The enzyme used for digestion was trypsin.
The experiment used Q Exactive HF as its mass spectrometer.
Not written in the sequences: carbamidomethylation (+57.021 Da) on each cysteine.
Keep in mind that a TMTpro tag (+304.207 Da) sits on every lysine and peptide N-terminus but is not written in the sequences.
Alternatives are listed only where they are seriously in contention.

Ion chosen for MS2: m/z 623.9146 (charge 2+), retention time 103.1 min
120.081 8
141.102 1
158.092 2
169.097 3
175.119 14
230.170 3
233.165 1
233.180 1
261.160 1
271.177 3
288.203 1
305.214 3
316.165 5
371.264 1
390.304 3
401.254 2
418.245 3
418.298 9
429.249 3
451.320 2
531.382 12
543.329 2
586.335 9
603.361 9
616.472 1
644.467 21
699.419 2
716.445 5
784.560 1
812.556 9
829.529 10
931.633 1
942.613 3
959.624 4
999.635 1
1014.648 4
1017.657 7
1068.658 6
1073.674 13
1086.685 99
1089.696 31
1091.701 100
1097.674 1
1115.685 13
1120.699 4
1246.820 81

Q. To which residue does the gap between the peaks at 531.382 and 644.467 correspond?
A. A difference of 113.085 is observed; it matches leucine or isoleucine (L/I), residue mass 113.084.

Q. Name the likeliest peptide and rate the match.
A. LLLPAFLR
Assignment confidence: almost certain, 99%

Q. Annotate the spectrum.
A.
120.081,F immonium
158.092,y1-NH3+
175.119,y1+
271.177,y2-NH3+
288.203,y2+
305.214,cleaved tag
316.165,internal PAF
390.304,a1+
418.245,y3-NH3+
418.298,b1+
429.249,internal LPAF
531.382,b2+
586.335,y5-NH3+
603.361,y5+
616.472,a3+
644.467,b3+
699.419,y6-NH3+
716.445,y6+
784.560,a5+
812.556,b5+
829.529,y7+
931.633,a6+
959.624,b6+
1246.820,prec+

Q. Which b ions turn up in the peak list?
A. b1, b2, b3, b5 and b6.

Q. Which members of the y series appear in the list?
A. y1, y2, y5, y6 and y7.